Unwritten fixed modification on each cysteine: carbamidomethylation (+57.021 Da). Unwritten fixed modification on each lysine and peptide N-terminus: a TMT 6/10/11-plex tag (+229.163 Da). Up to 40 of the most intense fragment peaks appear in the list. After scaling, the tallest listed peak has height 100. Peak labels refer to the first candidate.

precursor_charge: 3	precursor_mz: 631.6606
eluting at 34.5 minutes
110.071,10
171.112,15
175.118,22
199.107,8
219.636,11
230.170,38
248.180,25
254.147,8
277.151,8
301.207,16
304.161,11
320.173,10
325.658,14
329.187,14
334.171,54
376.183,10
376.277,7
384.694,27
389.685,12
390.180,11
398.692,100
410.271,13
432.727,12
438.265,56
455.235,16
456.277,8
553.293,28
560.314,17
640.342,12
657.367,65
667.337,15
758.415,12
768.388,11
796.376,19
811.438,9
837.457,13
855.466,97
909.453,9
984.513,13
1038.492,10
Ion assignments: {"y1": 175.12, "y5": 560.31, "y6": 657.37, "y6^2": 329.19, "y7": 758.42, "y8": 855.47, "y9": 984.51, "b1": 301.21, "b2": 438.27, "b2^2": 219.64, "b3": 553.29, "b3^2": 277.15, "b4": 667.34, "b4^2": 334.17, "b5": 796.38, "b5^2": 398.69, "b6": 909.45, "b6^2": 455.24, "y6-17": 640.34, "y8-18": 837.46, "b4-17^2": 325.66, "b5-18^2": 389.69, "b5-17^2": 390.18, "a2": 410.27, "int(PT-28)": 171.11, "int(PT)": 199.11, "imm(H)": 110.07, "tag ion": 230.17}
Likeliest peptide: AHN(deam)NELEPTPGNTLR
Est. probability: 0.98
Next best: none
Molecular formula: C77[13C]4H130N23[15N]O28
Calculated monoisotopic mass: 1891.9591 Da
Intensity explained: 83%
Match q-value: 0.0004
Order not shown by the fragments: G11-L14

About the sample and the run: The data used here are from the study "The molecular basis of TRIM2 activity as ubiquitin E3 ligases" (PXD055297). The study covers Homo sapiens and Mus musculus. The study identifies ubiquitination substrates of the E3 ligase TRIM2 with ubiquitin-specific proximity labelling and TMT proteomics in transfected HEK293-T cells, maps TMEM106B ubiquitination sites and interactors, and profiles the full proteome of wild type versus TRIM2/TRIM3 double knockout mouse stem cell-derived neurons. Recorded for this sample: method: TMT isobaric labelling, high pH reversed-phase fractionation, nanoLC-MS/MS DDA; fraction: fraction 3. The protein sample was treated with trypsin for digestion. The experiment used HCD for fragmentation.